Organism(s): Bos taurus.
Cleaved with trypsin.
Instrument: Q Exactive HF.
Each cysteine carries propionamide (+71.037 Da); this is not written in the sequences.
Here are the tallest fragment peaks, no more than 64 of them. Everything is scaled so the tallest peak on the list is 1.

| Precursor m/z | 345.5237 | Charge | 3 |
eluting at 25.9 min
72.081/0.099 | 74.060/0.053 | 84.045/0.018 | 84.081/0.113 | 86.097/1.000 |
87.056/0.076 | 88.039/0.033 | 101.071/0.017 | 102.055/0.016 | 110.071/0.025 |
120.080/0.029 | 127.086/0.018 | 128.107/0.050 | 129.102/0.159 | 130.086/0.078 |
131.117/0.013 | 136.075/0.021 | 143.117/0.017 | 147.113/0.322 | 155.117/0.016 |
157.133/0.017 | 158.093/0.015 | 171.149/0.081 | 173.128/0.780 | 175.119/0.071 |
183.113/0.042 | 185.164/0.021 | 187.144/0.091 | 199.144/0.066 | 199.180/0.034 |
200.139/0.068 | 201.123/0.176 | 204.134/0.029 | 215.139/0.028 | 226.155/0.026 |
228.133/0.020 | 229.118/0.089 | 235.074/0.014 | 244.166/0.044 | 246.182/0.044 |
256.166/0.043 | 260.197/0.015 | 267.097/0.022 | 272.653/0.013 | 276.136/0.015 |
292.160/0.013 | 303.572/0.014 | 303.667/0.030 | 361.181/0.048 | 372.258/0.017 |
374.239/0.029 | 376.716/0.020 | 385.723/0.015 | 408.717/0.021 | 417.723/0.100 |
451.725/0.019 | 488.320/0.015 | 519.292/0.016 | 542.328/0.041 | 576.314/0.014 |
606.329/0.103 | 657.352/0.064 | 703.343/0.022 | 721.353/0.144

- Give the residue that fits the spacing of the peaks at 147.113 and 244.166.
  It works out to 97.053, which fits proline (P) (residue mass 97.053).

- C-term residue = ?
  Lysine, written K.

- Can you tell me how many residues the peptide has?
  9 residues in total.

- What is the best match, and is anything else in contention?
  SIIDSM(ox)KPK
Assignment confidence: very strong, 99%
Not ruled out: nothing close

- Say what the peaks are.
  y1(2+) 74.060
immonium K-NH3 84.081
immonium L/I 86.097
immonium D 88.039
y1-H2O 129.102
y1-NH3 130.086
y1 147.113
a2 173.128
b2-H2O 183.113
b2 201.123
y2-H2O 226.155
internal ID 229.118
internal SM(ox) 235.074
y2 244.166
internal M(ox)K 276.136
y5(2+) 303.667
y6(2+) 361.181
y3 372.258
y7-CH4SO(2+) 385.723
y7-H2O(2+) 408.717
y7(2+) 417.723
y4 519.292
y5-CH4SO 542.328
y5 606.329
y6-CH4SO 657.352
y6-H2O 703.343
y6 721.353